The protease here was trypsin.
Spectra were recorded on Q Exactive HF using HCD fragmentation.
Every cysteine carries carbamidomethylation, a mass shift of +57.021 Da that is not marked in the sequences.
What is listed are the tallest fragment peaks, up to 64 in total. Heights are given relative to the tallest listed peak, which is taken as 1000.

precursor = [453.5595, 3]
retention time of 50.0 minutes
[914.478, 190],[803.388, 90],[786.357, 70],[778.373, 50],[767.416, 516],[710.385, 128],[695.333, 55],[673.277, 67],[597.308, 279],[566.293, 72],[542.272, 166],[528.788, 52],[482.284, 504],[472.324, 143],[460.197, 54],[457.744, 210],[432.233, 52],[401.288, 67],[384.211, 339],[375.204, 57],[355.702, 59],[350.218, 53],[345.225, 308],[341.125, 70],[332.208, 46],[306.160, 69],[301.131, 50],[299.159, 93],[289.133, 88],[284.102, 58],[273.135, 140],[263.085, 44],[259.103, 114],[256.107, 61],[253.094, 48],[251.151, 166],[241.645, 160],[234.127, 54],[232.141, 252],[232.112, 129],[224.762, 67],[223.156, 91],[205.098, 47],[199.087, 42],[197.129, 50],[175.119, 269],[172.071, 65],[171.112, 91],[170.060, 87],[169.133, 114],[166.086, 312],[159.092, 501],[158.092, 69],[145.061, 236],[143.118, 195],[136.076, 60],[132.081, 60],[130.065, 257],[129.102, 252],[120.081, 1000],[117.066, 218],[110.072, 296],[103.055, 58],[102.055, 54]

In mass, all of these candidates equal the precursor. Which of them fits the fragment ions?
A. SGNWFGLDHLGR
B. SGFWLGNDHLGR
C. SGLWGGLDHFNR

Answer: A
In terms of matched b and y ions, the counts are 14 for A, 8 for B and 2 for C.

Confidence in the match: almost certain
Annotation: Imm-F (120.081), y7 (767.416), y4 (482.284), Imm-W (159.092), y7++ (384.211), y3 (345.225), Imm-H (110.072), y5 (597.308), y1 (175.119), y2 (232.141), b2 (145.061), a2 (117.066), y8++ (457.744), internal-GL-CO (143.118), y8 (914.478), y9-NH3++ (542.272), internal-HL (251.151), y4++ (241.645), internal-NW-CO (273.135), b3 (259.103), y5++ (299.159), internal-GL (171.112), internal-HL-CO (223.156), y1-NH3 (158.092), internal-GN (172.071), y6++ (355.702), y7-H2O++ (375.204), internal-NW (301.131), internal-DH (253.094), internal-FG (205.098)